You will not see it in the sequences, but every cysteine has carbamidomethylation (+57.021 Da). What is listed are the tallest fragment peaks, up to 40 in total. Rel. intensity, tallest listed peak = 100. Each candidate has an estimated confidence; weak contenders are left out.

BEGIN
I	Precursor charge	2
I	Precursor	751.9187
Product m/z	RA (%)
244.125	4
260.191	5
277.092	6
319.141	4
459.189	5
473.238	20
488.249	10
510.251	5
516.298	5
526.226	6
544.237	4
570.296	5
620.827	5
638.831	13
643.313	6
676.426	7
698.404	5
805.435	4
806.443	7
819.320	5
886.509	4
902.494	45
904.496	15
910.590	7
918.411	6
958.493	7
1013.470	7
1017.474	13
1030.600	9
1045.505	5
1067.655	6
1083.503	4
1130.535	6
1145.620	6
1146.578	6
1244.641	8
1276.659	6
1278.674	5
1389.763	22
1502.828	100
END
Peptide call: ILMDKPEMSVVLK (99%)
Mods: none
Chemical formula: C67H119N15O19S2
Monoisotopic mass: 1501.8248 Da
Share of listed intensity explained: 59%
From protein: Puromycin-sensitive aminopeptidase (Npepps, Q11011)
Protein positions: 560-572
Identified fragments: 473.24 is b4, 488.25 is int LMDK, 638.83 is y11++, 643.31 is int PEMSVV, 698.40 is b6, 805.44 is y7, 902.49 is y8, 1030.60 is y9, 1045.51 is b9, 1145.62 is y10, 1276.66 is y11, 1389.76 is y12, 1502.83 is prec

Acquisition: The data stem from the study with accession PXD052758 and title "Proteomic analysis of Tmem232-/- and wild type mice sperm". Sample from Mus musculus. Recorded for this sample: material: sperm from caudal epididymis; time: 8 weeks old; multiplexed genotypes: Tmem232 knockout and wild type. Proteolysis was carried out with trypsin. Data were collected on timsTOF Pro. Fragment m/z values are singly charged equivalents where a charge could be assigned, and as recorded otherwise.